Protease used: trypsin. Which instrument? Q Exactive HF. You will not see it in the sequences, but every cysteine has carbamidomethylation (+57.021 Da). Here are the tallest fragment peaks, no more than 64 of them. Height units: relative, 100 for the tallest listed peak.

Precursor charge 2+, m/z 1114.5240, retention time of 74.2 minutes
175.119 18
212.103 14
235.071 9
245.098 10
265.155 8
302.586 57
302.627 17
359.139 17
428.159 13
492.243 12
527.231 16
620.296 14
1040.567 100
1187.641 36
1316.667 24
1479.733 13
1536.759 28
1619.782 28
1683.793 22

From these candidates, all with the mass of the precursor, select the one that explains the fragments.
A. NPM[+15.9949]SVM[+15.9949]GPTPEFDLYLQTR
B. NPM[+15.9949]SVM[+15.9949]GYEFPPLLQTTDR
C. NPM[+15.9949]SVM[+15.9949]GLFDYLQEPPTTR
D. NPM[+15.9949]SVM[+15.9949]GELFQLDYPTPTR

It's B: NPM[+15.9949]SVM[+15.9949]GYEFPPLLQTTDR.

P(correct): 0.99
Matched peaks:
y1	175.119
y4	492.243
y5	620.296
y9	1040.567
y10	1187.641
y11	1316.667
y12	1479.733
y13	1536.759
y14	1683.793
b2	212.103
b3	359.139
b4-H2O	428.159
b5-H2O	527.231
int. M[+15.9949]S	235.071